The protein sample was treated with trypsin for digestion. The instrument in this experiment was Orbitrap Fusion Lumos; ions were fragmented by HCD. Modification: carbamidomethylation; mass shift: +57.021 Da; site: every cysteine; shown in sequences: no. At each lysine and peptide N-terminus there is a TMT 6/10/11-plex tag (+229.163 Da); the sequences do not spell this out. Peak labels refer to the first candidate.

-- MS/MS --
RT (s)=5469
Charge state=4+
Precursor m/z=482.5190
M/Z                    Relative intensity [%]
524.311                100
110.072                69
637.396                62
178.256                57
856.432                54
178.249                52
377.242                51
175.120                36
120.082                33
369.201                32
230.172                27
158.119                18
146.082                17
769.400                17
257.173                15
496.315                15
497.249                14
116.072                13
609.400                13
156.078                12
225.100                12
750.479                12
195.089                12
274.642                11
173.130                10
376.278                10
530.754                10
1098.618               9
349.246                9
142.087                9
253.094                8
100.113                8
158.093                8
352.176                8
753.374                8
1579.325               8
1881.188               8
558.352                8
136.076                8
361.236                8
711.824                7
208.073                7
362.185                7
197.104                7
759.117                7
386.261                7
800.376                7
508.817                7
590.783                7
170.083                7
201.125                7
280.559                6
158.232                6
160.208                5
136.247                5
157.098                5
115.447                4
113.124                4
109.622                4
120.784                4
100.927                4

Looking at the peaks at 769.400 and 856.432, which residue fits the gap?
Observed difference: 87.032. Matching residue: serine (S). Residue mass: 87.032.

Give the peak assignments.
{"y1": 175.120, "y3": 369.201, "y7": 769.400, "y8": 856.432, "y9^2": 497.249, "b1": 377.242, "b2": 524.311, "b3": 637.396, "b4": 750.479, "y1-NH3": 158.093, "y3-NH3": 352.176, "a1": 349.246, "a2": 496.315, "a3": 609.400, "internal GH": 195.089, "internal SH-CO": 197.104, "internal SH": 225.100, "imm H": 110.072, "imm F": 120.082, "cleaved tag": 230.172}

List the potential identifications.
FFLIPSHSSAEIGHR (confident, 99%)

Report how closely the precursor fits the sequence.
The expected m/z is 482.5151, making the error +8.0 ppm.

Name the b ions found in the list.
b1, b2, b3 and b4.

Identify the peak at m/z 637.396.
m/z 637.396 is due to b3, that is, the first 3 residues (FFL), charge 1+.

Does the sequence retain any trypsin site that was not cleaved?
None were missed.